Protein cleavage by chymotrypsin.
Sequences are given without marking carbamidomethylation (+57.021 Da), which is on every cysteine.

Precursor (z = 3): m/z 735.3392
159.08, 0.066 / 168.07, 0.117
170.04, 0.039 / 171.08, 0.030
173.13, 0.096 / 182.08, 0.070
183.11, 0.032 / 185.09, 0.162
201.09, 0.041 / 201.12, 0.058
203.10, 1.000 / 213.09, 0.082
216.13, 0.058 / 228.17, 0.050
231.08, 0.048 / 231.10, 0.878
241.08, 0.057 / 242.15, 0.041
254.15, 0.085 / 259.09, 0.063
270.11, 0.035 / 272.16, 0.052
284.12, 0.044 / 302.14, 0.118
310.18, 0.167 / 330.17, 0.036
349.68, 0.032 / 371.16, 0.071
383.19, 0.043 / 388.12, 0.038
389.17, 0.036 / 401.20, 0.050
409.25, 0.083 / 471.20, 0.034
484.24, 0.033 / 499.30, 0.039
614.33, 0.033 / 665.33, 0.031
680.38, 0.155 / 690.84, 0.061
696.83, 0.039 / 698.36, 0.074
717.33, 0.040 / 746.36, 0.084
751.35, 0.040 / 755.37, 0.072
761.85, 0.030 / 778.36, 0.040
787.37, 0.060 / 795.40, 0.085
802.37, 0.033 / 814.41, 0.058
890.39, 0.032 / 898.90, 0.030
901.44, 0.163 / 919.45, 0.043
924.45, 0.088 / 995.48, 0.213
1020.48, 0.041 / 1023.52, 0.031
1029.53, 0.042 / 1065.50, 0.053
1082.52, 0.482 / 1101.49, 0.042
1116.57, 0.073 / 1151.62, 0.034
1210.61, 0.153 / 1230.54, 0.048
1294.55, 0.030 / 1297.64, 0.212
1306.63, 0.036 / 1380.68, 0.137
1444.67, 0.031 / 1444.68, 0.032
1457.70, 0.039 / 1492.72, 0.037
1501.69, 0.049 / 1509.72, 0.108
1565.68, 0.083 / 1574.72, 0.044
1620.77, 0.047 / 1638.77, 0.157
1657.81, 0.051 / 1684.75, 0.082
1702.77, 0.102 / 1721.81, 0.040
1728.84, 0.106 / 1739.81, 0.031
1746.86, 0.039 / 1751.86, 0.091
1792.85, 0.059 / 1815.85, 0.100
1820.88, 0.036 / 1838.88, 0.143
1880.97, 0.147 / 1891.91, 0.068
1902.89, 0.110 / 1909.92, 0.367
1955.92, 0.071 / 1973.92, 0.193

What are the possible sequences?
TEASLEEM[Oxidation]SKSAEDRDVKY - 99%

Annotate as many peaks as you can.
- y1 +Y, 182.08
- y2 +K, 310.18
- y3 +V, 409.25
- y5 +RD, 680.38
- y6 +D, 795.40
- y7 +E, 924.45
- y8 +A, 995.48
- y9 +S, 1082.52
- y10 +K, 1210.61
- y11 +S, 1297.64
- y12 +M[Oxidation], 1444.67
- y13++ +E, 787.37
- y14 +E, 1702.77
- y15 +L, 1815.85
- y16 +S, 1902.89
- y17 +A, 1973.92
- b2 +TE, 231.10
- b3 +A, 302.14
- b4 +S, 389.17
- y9-NH3, 1065.50
- y12-CH4SO, 1380.68
- y13-CH4SO, 1509.72
- y13-CH4SO++, 755.37
- y14-CH4SO, 1638.77
- y14-H2O, 1684.75
- y15-CH4SO, 1751.86
- y16-CH4SO, 1838.88
- y17-CH4SO, 1909.92
- y17-H2O, 1955.92
- b2-H2O, 213.09
- b3-H2O, 284.12
- b4-H2O, 371.16
- b5-H2O, 484.24
- a2, 203.10
- AS internal, 159.08
- SL-CO internal, 173.13
- SL-H2O internal, 183.11
- EA internal, 201.09
- SL internal, 201.12
- SK internal, 216.13
- VK internal, 228.17
- EE-H2O internal, 241.08
- ASL-H2O internal, 254.15
- EE internal, 259.09
- ASL internal, 272.16
- SLE internal, 330.17
- EASL internal, 401.20
- RDVK internal, 499.30

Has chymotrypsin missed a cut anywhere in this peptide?
1; cleavage was missed after L5.

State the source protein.
Nucleolar GTP-binding protein 2 (ngp-1, Q9XXN4), residues 172 to 190.